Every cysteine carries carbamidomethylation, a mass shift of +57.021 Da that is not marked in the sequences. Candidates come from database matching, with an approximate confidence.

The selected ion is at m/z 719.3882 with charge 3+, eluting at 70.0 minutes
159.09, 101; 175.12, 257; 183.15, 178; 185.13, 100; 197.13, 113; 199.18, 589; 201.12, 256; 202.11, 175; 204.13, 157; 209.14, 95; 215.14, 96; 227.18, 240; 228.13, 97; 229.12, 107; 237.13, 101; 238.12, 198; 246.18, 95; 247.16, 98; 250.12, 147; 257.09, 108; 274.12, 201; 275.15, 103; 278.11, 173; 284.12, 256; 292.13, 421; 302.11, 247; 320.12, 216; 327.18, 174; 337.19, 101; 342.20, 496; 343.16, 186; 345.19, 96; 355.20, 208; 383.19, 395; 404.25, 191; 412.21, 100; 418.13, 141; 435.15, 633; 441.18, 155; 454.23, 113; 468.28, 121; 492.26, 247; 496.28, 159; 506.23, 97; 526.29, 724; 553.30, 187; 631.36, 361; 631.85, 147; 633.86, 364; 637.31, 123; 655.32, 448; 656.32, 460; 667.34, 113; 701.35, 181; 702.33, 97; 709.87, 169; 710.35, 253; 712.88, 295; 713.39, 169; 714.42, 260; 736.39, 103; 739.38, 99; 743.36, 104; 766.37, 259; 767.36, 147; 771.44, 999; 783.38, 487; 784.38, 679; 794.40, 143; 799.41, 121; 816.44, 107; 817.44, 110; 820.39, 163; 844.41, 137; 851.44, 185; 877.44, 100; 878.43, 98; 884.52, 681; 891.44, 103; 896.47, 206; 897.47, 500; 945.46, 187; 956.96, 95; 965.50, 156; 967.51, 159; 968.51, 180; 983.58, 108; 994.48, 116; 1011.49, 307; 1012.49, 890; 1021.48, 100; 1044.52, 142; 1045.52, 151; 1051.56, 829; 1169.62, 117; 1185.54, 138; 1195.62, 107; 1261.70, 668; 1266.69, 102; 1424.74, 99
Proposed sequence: IIDINYYPIPEAHLSNKR
Estimated probability: 90%
PTMs: none
Chemical formula: C99H154N26O28
Matched intensity: 24%
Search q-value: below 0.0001
Protein match: Ribonucleoside-diphosphate reductase large subunit (Rrm1, P07742)
Taxon: Mus musculus
Order not shown by the fragments: N5-Y6, P8-I9, P10-K17
Matched peaks: y9 (1051.56) | y9^2+ (526.29) | y11 (1261.70) | a2 (199.18) | b3 (342.20) | y11^2+ (631.36) | y12^2+ (712.88) | y1 (175.12) | b2 (227.18) | internal-DIN (343.16) | y14^2+ (851.44) | y16^2+ (965.50) | internal-NYY (441.18) | b7-18 (877.44) | b7-17 (878.43) | internal-DINY (506.23)

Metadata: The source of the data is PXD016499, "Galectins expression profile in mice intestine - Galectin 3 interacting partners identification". Sample from Mus musculus. Experimental condition: strain: C57BL/6; material: jejunum enterocytes. Proteins were cut into peptides with trypsin. Fragmentation mode: HCD.